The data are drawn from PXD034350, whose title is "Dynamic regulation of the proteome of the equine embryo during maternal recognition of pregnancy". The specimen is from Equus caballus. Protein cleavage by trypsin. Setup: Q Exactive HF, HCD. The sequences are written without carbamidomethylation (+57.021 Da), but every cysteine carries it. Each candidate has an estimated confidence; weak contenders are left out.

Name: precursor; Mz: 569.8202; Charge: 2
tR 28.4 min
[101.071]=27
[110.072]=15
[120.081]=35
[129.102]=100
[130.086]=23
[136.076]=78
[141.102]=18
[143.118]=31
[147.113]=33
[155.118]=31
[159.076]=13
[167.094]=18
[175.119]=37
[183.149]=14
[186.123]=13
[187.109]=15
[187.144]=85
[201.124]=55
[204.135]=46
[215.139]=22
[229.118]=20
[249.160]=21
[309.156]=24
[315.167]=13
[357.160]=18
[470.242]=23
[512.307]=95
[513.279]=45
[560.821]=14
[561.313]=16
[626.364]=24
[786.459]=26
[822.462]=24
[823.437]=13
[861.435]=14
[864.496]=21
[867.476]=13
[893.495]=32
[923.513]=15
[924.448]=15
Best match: DLAGRLPSGPR
Certainty: 0.99
Chemical formula: C48H83N17O15
Calculated mass: 1137.6255 Da
Intensity explained: 31%
Measured neutral mass: 1137.626 Da
Labelled peaks:
175.119 y1
201.124 a2
229.118 b2
512.307 y10^2+
513.279 b5
560.821 prec-H2O^2+
561.313 prec-NH3^2+
626.364 b6
822.462 y8-NH3
867.476 b9
893.495 y9-NH3